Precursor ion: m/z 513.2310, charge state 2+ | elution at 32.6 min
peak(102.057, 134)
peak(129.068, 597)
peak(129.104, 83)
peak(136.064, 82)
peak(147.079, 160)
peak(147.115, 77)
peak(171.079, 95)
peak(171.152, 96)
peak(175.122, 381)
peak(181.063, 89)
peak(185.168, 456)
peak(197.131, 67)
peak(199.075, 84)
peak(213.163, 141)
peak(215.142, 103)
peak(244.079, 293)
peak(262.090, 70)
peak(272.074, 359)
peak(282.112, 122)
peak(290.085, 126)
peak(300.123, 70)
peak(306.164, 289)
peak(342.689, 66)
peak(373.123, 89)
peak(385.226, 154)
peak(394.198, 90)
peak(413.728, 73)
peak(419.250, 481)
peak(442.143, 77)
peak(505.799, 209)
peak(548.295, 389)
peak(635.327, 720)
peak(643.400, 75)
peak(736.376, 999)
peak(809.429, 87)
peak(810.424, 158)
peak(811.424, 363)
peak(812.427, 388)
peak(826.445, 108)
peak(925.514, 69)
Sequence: EC(+57.02)TSELMR
Reliability: very strong, 99%
Chemical formula: C39H68N12O16S2
Monoisotopic mass: 1024.4318 Da
Mass error: +15.3 ppm
Matched intensity: 47%
Backbone bonds with an ion: 6 of 7
Taxon: Brochothrix thermosphacta
Measured neutral mass: 1024.447 Da
Order not shown by the fragments: E1-C2
Assignments: a1 (102.06); y1 (175.12); a2 (262.09); b2-H2O (272.07); b2 (290.09); y2 (306.16); b3-H2O (373.12); y3 (419.25); y4 (548.30); y5 (635.33); y6 (736.38)

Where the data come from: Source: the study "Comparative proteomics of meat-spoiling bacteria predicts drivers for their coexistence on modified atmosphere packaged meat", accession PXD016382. Conditions of this sample: material: bacterial cells; medium: meat simulation medium; time: exponential growth phase. Digestion was done with trypsin. Tandem mass spectra were obtained on Q Exactive HF-X by means of HCD fragmentation.